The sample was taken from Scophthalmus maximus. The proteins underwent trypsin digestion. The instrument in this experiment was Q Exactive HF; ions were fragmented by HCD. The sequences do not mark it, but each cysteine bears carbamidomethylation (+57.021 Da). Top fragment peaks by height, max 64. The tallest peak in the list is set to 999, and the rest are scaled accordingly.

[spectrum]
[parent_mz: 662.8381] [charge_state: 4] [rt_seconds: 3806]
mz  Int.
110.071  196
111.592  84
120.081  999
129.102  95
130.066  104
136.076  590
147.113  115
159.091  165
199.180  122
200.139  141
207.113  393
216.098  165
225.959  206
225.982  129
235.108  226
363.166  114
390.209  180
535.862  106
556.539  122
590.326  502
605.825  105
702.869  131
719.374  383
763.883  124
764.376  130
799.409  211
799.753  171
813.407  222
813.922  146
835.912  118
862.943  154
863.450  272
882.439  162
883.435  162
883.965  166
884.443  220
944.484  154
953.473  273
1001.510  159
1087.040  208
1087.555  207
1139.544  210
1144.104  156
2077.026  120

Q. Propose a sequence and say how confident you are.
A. FSQIGDLYVVHHLWAYESLQSR - 99%

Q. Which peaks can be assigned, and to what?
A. 390.209 is y3 | 590.326 is y5 | 719.374 is y6 | 882.439 is y7 | 953.473 is y8 | 1139.544 is y9 | 763.883 is y12²⁺ | 813.407 is y13²⁺ | 862.943 is y14²⁺ | 944.484 is y15²⁺ | 1087.040 is y18²⁺ | 235.108 is b2 | 363.166 is b3 | 883.965 is b15²⁺ | 207.113 is a2 | 216.098 is internal SQ | 110.071 is imm. H | 120.081 is imm. F | 136.076 is imm. Y | 159.091 is imm. W | 863.450 is y14²⁺ isotope | 883.435 is y7 isotope

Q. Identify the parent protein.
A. Nipsnap homolog 1 (C. elegans) (nipsnap1, A0A8D3DZ58), residues 224 to 245; it is shared, with other genes numbering 1.